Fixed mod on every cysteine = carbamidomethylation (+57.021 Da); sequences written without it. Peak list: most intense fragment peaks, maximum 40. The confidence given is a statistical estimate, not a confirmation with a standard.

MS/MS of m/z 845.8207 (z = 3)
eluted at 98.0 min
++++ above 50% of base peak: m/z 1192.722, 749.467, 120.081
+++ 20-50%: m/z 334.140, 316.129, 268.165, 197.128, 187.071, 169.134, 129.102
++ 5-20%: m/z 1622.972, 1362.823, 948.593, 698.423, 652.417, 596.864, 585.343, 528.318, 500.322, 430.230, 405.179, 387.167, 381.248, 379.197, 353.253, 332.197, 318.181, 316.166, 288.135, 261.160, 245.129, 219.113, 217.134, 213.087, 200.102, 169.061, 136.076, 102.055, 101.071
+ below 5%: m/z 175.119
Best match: EGFAQPVAIFLGIPFAKPPLGPLR [0.90]
Modifications: none | Formula: C124H191N29O28 | Calculated monoisotopic mass: 2534.4413 Da | Mass error: -0.4 ppm | Species: Homo sapiens | Order not shown by the fragments: E1-G2, Q5-I9, F10-L11, G12-I13, P14-F15, A16-K17, P19-L23
Matched peaks:
101.071	Q immonium
102.055	a1
120.081	F immonium
169.061	b2-H2O
169.134	internal PV-CO
175.119	y1
187.071	b2
197.128	internal PV
200.102	internal AQ
217.134	internal PF-CO
219.113	internal FA
245.129	internal PF
261.160	internal IF
268.165	internal PVA
316.129	b3-H2O
316.166	internal PFA
318.181	internal FLG
332.197	internal AIF
334.140	b3
381.248	internal PVAI
387.167	b4-H2O
405.179	b4
528.318	internal PVAIF
596.864	y11^2
652.417	y6
749.467	y7
948.593	y9
1192.722	y11
1362.823	y13
1622.972	y15

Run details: Sample: Homo sapiens. Fragmentation = HCD.